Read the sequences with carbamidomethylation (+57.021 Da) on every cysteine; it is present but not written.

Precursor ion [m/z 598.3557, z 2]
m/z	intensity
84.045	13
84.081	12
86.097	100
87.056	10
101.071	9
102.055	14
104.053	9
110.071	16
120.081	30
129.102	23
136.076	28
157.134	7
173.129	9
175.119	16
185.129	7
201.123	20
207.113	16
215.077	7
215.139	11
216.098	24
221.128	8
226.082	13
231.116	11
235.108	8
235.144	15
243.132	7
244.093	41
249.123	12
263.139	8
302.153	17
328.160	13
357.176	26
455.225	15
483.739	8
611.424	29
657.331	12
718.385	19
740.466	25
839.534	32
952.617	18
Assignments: 175.119 [y1 +R], 611.424 [y5], 740.466 [y6 +E], 839.534 [y7 +V], 952.617 [y8 +L], 244.093 [b2 +NE], 357.176 [b3 +L], 226.082 [b2-H2O], 87.056 [a1], 216.098 [a2], 215.139 [internal-EL-CO], 243.132 [internal-EL], 84.045 [immonium E-H2O], 86.097 [immonium L/I], 102.055 [immonium E]
Peptide: NELVEPLLIR (prob. 99%)
Mods: none
Molecular formula: C54H94N14O16
Calculated monoisotopic mass: 1194.6972 Da
Precursor error: -0.3 ppm
Intensity explained: 53%
Bond coverage: 5 of 9
Cleavage: one end was not made by the enzyme

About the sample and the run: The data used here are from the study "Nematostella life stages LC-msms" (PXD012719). Organism: Nematostella vectensis. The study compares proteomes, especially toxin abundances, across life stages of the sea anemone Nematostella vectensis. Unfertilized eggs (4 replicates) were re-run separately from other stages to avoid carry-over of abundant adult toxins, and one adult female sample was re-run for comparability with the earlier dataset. The peptides result from digestion with trypsin. MS/MS on Q Exactive, fragmentation by HCD.